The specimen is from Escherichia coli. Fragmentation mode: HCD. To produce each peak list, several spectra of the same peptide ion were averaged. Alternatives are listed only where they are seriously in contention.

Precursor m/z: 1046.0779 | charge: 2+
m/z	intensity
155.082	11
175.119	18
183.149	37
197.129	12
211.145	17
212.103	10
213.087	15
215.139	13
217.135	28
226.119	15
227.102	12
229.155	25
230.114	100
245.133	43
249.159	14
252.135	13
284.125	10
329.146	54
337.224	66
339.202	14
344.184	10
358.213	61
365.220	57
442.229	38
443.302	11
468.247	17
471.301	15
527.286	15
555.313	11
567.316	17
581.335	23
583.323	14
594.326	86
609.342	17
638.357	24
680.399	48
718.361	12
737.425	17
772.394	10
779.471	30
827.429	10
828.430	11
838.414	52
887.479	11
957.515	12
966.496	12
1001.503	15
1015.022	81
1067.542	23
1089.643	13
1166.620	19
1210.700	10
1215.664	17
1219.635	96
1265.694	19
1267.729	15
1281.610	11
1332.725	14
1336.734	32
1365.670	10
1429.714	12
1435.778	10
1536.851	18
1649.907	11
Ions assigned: y7 (838.41) | y8 +K (966.50) | y9 +T (1067.54) | y10 +V (1166.62) | y11 +V (1265.69) | y12 +A (1336.73) | y13 +V (1435.78) | y14 +T (1536.85) | y15 +L (1649.91) | b3 +[Carbamyl]-DLG (329.15) | b4 +I (442.23) | b5 +L (555.31) | b6-H2O (638.36) | b7-H2O (737.43)
Peptide candidates: {"[Carbamyl]-DLGILTVAVVTKPFNFEGK": "near certain, 99%"}
Formula: C97H155N23O28 | Monoisotopic mass: 2090.1412 Da | Share of listed intensity explained: 21% | Organism: Escherichia coli | Residues whose order the peaks leave open: D1-G3, P13-K19